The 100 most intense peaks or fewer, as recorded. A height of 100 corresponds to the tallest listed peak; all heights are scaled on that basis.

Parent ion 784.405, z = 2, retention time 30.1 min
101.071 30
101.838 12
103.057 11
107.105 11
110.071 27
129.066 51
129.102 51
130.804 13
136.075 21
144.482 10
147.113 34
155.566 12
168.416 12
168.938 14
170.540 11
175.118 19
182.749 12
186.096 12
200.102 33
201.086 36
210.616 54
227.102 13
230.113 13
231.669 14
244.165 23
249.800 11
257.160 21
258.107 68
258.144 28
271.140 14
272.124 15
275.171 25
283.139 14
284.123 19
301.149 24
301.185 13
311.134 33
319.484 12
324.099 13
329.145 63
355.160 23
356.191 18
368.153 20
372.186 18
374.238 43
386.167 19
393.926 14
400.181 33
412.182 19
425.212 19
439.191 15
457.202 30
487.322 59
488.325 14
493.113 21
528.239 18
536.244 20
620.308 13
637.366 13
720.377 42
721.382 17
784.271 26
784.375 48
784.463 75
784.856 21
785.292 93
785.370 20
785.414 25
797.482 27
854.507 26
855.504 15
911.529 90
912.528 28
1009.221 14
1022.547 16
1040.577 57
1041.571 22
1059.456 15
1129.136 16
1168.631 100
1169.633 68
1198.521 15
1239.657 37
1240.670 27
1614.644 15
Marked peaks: 101.071 (a2), 129.066 (b2), 129.102 (y1-H2O), 147.113 (y1), 200.102 (int AAG), 201.086 (int AE), 230.113 (a3), 257.160 (y2-H2O), 258.107 (b3), 258.144 (y2-NH3), 271.140 (int AAGA), 272.124 (int AEA), 275.171 (y2), 301.149 (a4), 311.134 (b4-H2O), 329.145 (b4), 372.186 (a5), 374.238 (y3), 400.181 (b5), 439.191 (b6-H2O), 457.202 (b6), 487.322 (y4), 488.325 (y4 13C), 528.239 (b7), 720.377 (y15²⁺), 797.482 (y7), 854.507 (y8), 855.504 (y8 13C), 911.529 (y9), 912.528 (y9 13C), 1040.577 (y10), 1168.631 (y12), 1169.633 (y12 13C), 1239.657 (y13), 1240.670 (y13 13C)
Leading candidate: GAEAAGAEGGPNVIVQK
Conf.: 0.99
Chemical formula: C66H110N20O24
Calculated monoisotopic mass: 1566.8002 Da
Protein match: Rho GDP-dissociation inhibitor 3 (LOC116295375, A0A6P8HUR1)
Location: 54-70
Measured neutral mass: 1566.795 Da
Peptide ends: one end was not made by the enzyme
Order not fixed by the main ion series: G1-A2, P11-V13

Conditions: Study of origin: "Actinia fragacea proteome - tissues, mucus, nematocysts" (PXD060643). The sample was obtained from Actinia fragacea. Recorded for this sample: material: nematocysts; extract: SDT buffer protein extract, trypsin digest. enzyme=trypsin. For these measurements the instrument was Q Exactive HF.